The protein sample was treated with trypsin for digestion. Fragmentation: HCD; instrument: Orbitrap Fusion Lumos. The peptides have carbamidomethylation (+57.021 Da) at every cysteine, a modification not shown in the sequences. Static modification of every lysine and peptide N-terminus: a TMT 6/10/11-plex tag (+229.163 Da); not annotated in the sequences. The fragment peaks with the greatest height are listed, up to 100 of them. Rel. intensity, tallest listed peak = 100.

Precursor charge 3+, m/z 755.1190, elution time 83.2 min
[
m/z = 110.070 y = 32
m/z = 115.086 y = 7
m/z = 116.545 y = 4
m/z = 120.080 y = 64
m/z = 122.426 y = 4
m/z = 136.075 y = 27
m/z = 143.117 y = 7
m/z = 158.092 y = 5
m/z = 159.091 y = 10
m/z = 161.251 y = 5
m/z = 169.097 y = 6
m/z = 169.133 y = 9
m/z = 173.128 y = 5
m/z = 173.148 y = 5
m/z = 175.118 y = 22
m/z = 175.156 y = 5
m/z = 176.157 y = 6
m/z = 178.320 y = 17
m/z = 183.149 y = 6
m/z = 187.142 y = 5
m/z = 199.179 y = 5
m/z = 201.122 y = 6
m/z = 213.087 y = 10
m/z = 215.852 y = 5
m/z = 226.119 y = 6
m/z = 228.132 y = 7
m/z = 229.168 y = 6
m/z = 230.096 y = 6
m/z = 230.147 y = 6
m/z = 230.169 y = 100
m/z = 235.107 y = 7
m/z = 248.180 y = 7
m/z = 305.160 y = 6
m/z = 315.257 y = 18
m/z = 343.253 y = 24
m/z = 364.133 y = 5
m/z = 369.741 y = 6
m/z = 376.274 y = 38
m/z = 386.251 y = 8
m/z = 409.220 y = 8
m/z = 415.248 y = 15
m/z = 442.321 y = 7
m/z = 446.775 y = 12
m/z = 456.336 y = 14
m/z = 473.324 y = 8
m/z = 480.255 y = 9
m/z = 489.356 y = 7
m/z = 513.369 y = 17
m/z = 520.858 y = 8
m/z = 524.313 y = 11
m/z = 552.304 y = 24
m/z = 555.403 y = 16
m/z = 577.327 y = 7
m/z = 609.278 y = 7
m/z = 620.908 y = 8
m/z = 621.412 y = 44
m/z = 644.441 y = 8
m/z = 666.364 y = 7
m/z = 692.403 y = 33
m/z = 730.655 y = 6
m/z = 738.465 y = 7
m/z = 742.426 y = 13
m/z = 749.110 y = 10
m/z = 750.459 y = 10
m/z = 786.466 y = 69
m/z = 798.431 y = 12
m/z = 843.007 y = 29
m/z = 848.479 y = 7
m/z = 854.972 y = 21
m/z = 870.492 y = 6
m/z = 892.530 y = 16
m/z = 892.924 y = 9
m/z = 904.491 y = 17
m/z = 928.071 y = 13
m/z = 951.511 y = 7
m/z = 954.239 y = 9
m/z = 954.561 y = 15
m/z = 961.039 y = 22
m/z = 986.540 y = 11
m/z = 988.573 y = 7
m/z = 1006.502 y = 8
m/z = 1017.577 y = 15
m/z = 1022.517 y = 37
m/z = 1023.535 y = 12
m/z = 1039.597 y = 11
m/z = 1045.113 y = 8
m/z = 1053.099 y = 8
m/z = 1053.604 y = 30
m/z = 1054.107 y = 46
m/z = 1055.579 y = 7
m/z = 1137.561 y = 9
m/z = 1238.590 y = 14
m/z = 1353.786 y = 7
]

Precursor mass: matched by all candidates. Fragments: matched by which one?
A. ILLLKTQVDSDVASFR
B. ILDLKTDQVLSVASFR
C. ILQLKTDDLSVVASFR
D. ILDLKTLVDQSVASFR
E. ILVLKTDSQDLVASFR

Option: E; peptide: ILVLKTDSQDLVASFR. Match counts for b and y ions: 9 for A, 10 for B, 9 for C, 10 for D and 19 for E.

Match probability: 0.99
Peak assignments: 175.118: y1, 409.220: y3, 480.255: y4, 692.403: y6, 1022.517: y9, 1137.561: y10, 1238.590: y11, 798.431: y12++, 854.972: y13++, 904.491: y14++, 961.039: y15++, 343.253: b1, 456.336: b2, 555.403: b3, 513.369: b5++, 621.412: b7++, 786.466: b10++, 843.007: b11++, 892.530: b12++, 928.071: b13++, 1045.113: b15++, 158.092: y1-NH3, 305.160: y2-NH3, 315.257: a1, 749.110: p-H2O+++, 120.080: immonium F, 230.169: tag ion